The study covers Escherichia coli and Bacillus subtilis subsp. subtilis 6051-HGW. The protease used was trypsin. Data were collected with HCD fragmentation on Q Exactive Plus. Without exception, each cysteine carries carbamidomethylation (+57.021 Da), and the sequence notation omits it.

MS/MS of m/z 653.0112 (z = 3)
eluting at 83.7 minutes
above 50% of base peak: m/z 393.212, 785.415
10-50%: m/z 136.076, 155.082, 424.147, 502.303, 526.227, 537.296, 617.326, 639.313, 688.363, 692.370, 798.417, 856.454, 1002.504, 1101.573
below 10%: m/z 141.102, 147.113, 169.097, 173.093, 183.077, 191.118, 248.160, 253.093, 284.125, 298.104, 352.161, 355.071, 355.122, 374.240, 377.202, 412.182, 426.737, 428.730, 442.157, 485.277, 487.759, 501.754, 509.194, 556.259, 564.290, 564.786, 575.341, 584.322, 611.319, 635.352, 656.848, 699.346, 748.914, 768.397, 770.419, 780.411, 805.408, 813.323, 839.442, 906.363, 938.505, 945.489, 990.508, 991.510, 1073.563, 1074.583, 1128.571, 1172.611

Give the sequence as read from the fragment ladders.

The precursor is at m/z 653.0112, its charge is 3+, and its neutral mass is 1956.012 Da.

Start at 19.018 (water plus a proton) and follow the y series from the C-terminus:
y1 147.113: +128.095 = K
y3 374.240: +227.127 = a mass that would fit A + R, or L/I + N, or Q + V
y4 502.303: +128.063 = Q
y5 617.326: +115.023 = D
y6 688.363: +71.037 = A
y7 785.415: +97.052 = P
y8 856.454: +71.039 = A
What remains between the final y ion and the whole peptide (MH+)? 1100.57 = an unread stretch

Stepping through the b ions from the N-terminus, beginning from a proton (1.007):
b 584.322: +583.315 = an unread stretch
b 699.346: +115.024 = D
b 798.417: +99.071 = V
b 945.489: +147.072 = F
b 1002.504: +57.015 = G
b 1101.573: +99.069 = V
b 1172.611: +71.038 = A

Sequence with mass gaps: {583.315}DVFGVAPADQ{227.127}K.

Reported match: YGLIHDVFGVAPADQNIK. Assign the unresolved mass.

583.315 = YGLIH (calculated 583.312)
227.127 = NI (calculated 227.127)
Calculated mass 1956.011 Da; observed 1956.012 Da.

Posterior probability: 0.99
Fragment assignments:
y1 147.11
y3 374.24
y4 502.30
y5 617.33
y6 688.36
y7 785.42
y7^2+ 393.21
y8 856.45
y8^2+ 428.73
b5 584.32
b6 699.35
b7 798.42
b8 945.49
b9 1002.50
b9^2+ 501.75
b10 1101.57
b11 1172.61
y4-NH3 485.28
b7-H2O 780.41
a7 770.42
internal AP-CO 141.10
internal AP 169.10
internal HD 253.09
internal PAD 284.13
internal HDV 352.16
internal PADQ 412.18
internal PADQN 526.23
internal PADQNI 639.31
imm. Y 136.08